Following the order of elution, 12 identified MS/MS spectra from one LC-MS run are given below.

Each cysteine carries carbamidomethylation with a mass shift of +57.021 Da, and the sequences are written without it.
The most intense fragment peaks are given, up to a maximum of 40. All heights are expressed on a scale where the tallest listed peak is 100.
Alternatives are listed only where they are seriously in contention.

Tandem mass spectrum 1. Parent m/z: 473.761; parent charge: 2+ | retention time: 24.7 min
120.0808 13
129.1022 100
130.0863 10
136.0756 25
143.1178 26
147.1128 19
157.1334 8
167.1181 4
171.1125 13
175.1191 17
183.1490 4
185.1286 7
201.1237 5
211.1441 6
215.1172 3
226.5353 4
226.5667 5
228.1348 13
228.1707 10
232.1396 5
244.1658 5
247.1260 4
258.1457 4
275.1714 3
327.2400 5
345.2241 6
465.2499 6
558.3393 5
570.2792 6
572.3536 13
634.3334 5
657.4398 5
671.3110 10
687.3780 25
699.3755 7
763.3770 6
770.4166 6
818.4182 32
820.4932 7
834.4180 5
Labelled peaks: 175.12: y1, 232.14: y2, 345.22: y3, 572.35: y5, 687.38: y6, 818.42: y7, 465.25: precursor-NH3^2
Peptide call: KMDNIIGR, probability 0.99

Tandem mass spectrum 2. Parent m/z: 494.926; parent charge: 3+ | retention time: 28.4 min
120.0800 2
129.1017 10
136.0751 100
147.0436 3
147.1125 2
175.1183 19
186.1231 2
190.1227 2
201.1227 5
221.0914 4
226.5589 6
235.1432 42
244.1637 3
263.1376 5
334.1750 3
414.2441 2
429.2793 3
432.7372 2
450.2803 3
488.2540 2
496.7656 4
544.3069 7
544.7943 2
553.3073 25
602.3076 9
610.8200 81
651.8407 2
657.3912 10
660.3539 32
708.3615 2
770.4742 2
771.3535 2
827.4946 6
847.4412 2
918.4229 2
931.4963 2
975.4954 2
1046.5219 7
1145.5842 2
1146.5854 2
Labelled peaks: 175.12: y1, 450.28: y3, 708.36: y5, 432.74: y6^2, 496.77: y7^2, 553.31: y8^2, 610.82: y9^2, 660.35: y10^2, 263.14: b2, 847.44: y6-NH3, 975.50: y7-NH3, 488.25: y7-NH3^2, 544.31: y8-H2O^2, 544.79: y8-NH3^2, 602.31: y9-NH3^2, 651.84: y10-NH3^2, 235.14: a2, 120.08: Imm-F, 136.08: Imm-Y
Peptide call: YVDIQREEFKR, probability 0.99
Probable second peptide in the scan: YGILDGKPK, 2+, precursor 495.78. Ions: 147.11: y1, 221.09: b2, 244.16: y2, 334.18: b3, 429.28: y4, 657.39: y6, 770.47: y7, 827.49: y8

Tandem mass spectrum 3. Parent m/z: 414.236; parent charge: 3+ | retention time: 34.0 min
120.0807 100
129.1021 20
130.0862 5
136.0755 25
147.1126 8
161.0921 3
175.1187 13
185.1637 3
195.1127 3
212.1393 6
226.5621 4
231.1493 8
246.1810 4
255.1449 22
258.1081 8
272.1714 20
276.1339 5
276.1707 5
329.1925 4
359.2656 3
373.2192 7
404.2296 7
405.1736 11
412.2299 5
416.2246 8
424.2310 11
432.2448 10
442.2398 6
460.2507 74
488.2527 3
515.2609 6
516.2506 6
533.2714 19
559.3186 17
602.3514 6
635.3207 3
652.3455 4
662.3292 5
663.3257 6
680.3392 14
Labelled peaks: 147.11: y1, 246.18: y2, 359.27: y3, 129.10: y1-H2O, 130.09: y1-NH3, 136.08: Imm-Y
Peptide call: YAKENYILVK, probability 0.90
Probable second peptide in the scan: KFQEFVSTPR, 3+, precursor 413.56. Ions: 175.12: y1, 272.17: y2, 276.17: b2, 373.22: y3, 404.23: b3, 460.25: y4, 533.27: b4, 559.32: y5, 680.34: b5

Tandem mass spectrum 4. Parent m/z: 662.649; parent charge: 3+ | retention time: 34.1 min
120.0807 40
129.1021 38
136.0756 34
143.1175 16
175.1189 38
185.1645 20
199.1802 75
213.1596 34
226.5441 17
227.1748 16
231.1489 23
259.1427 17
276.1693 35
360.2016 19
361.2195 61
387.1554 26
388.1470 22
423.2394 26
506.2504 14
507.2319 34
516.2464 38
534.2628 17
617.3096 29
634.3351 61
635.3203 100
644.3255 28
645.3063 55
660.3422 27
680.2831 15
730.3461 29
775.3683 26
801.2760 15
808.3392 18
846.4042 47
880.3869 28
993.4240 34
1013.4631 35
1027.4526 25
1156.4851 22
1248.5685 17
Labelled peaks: 175.12: y1, 360.20: y3, 660.34: y6, 775.37: y7, 846.40: y8, 1248.57: y11, 880.39: y16^2, 227.17: b2, 1027.45: b9, 199.18: a2, 388.15: internal ADNS
Peptide call: LISASHECEIADNSVGQR, probability 0.90

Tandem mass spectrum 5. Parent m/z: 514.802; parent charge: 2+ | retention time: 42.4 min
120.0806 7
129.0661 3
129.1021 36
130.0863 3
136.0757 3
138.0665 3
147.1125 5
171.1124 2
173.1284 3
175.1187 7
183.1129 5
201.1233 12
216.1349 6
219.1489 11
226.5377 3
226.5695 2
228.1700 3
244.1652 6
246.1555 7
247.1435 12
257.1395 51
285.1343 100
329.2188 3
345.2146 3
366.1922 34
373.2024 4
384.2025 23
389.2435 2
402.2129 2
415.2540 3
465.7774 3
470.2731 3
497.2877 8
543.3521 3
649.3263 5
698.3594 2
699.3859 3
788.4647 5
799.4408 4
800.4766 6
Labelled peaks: 147.11: y1, 244.17: y2, 345.21: y3, 543.35: y5, 800.48: y8, 129.10: y1-H2O, 130.09: y1-NH3, 201.12: a2
Peptide call: EVSGLVVTPK, probability 0.90

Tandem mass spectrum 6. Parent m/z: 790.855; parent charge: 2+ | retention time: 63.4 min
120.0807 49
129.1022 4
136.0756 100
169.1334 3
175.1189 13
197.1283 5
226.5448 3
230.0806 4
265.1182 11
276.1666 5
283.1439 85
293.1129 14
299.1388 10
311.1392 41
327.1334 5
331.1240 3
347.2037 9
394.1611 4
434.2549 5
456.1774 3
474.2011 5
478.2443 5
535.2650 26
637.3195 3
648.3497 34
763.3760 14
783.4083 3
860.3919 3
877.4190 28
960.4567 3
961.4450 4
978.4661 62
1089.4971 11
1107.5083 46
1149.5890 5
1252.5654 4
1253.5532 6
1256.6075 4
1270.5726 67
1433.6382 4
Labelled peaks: 175.12: y1, 276.17: y2, 347.20: y3, 478.24: y4, 535.27: y5, 648.35: y6, 763.38: y7, 877.42: y8, 978.47: y9, 1107.51: y10, 1270.57: y11, 1433.64: y12, 311.14: b2, 474.20: b3, 860.39: y8-NH3, 960.46: y9-H2O, 961.45: y9-NH3, 1089.50: y10-H2O, 1252.57: y11-H2O, 1253.55: y11-NH3, 283.14: a2, 265.12: internal YE-CO, 293.11: internal YE, 299.14: internal YY-CO, 327.13: internal YY, 331.12: internal TND, 394.16: internal YET, 456.18: internal YYE, 120.08: Imm-F, 136.08: Imm-Y
Peptide call: FYYETNDLGMATR, probability 0.99

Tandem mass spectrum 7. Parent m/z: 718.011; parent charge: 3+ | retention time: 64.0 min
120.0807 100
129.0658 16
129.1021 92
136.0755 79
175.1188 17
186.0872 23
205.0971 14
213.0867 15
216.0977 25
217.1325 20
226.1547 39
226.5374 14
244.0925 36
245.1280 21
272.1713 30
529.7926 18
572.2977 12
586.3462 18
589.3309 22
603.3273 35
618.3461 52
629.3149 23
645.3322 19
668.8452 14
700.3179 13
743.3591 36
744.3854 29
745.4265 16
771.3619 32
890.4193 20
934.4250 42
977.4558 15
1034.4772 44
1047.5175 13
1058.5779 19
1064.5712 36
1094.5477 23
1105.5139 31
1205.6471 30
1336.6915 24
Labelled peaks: 175.12: y1, 272.17: y2, 572.30: y4, 629.31: y5, 743.36: y6, 890.42: y7, 977.46: y8, 1034.48: y9, 1105.51: y10, 700.32: b6, 771.36: b7, 934.43: b8, 1047.52: b9, 129.07: internal AG, 186.09: internal NA, 216.10: internal AGS, 244.09: internal EN, 120.08: Imm-F, 136.08: Imm-Y
Peptide call: KENAQEAYLAGSFNGWNPR, probability 0.99

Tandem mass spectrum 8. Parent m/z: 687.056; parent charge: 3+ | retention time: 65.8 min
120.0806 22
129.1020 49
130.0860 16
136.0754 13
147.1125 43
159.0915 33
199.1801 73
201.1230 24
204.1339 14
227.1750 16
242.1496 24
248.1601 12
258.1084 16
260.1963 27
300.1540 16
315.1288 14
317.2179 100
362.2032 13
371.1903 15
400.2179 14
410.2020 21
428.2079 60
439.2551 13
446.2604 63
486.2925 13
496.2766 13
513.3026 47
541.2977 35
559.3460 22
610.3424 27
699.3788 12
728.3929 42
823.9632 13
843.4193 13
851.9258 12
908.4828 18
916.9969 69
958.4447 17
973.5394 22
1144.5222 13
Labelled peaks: 147.11: y1, 248.16: y2, 362.20: y3, 610.34: y10^2, 823.96: y14^2, 917.00: y16^2, 973.54: y17^2, 227.18: b2, 129.10: y1-H2O, 130.09: y1-NH3, 908.48: y16-NH3^2, 199.18: a2, 258.11: internal GEA, 300.15: internal IGE, 371.19: internal IGEA, 120.08: Imm-F
Peptide call: IIGEALKDVRENVFINTK, probability 0.90

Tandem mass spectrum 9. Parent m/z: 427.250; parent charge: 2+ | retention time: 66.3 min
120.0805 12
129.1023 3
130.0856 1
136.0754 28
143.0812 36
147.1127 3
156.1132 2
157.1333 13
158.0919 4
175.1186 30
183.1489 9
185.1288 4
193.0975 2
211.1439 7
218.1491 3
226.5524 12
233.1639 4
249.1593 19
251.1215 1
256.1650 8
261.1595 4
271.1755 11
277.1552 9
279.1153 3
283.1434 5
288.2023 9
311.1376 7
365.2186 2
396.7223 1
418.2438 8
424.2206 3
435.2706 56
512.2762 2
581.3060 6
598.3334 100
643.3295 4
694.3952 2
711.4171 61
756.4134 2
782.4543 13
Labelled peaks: 175.12: y1, 288.20: y2, 435.27: y3, 598.33: y4, 711.42: y5, 782.45: y6, 143.08: b2, 256.17: b3, 158.09: y1-NH3, 271.18: y2-NH3, 581.31: y4-NH3, 694.40: y5-NH3, 418.24: precursor-H2O^2, 157.13: internal AL-CO, 185.13: internal AL, 233.16: internal FL-CO, 249.16: internal LY-CO, 261.16: internal FL, 277.16: internal LY, 283.14: internal YF-CO, 311.14: internal YF, 424.22: internal LYF, 120.08: Imm-F, 136.08: Imm-Y
Peptide call: AALYFLR, probability 0.99

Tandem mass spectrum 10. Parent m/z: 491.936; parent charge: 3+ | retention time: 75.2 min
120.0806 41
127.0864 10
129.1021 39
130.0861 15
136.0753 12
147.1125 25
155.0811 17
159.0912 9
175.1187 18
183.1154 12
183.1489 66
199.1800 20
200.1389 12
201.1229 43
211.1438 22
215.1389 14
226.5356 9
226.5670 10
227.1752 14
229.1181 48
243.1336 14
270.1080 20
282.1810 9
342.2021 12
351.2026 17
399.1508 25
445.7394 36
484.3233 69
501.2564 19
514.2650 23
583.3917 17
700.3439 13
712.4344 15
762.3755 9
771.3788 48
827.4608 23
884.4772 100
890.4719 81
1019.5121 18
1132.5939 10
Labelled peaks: 147.11: y1, 890.47: y7, 445.74: y7^2, 1019.51: y8, 1132.59: y9, 229.12: b2, 342.20: b3, 129.10: y1-H2O, 130.09: y1-NH3, 501.26: y8-H2O^2, 201.12: a2, 120.08: Imm-F
Peptide call: IDILEPFDRVEK, probability 0.90

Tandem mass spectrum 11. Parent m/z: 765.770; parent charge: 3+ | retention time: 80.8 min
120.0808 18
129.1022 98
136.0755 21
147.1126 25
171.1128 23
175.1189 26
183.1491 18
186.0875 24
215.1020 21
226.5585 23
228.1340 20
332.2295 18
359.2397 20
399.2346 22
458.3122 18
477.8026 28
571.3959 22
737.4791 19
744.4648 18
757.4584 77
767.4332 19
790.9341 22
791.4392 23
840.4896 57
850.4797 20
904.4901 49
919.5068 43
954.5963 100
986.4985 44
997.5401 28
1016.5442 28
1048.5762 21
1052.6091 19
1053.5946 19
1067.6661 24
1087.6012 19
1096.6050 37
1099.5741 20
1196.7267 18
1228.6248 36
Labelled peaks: 147.11: y1, 744.46: y6, 954.60: y8, 477.80: y8^2, 1196.73: y10, 986.50: b8, 1099.57: b9, 1228.62: b10, 129.10: y1-H2O, 790.93: y13-H2O^2, 791.44: y13-NH3^2
Peptide call: KLVELNCEIELPINLKELK, probability 0.90
Probable second peptide in the scan: VDTEKLDTLM[+15.9949]NLM[+15.9949]GELVIAR, 3+, precursor 765.06. Ions: 175.12: y1, 215.10: b2, 359.24: y3, 571.40: y5, 757.46: y7, 904.49: y8

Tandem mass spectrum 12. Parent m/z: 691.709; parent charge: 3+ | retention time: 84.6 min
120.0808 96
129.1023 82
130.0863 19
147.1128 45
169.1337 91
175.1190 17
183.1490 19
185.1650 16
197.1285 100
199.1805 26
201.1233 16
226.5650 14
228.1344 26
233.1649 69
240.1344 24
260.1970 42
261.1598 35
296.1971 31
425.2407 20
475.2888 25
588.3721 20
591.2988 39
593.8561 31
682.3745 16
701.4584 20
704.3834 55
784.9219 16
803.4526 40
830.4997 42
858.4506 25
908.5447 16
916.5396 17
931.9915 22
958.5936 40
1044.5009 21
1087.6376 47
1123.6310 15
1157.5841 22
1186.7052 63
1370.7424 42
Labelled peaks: 147.11: y1, 260.20: y2, 591.30: y5, 704.38: y6, 803.45: y7, 916.54: y8, 1370.74: y12, 261.16: b2, 1044.50: b9, 1157.58: b10, 129.10: y1-H2O, 130.09: y1-NH3, 233.16: a2, 120.08: Imm-F
Peptide call: IFANEKPDELLVLSEDLK, probability 0.99

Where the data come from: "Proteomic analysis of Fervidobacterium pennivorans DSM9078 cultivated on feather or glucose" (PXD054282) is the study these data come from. The sample analysed here came from Fervidobacterium pennivorans DSM 9078. For digestion, trypsin was used. MS/MS acquired on Orbitrap Exploris 480.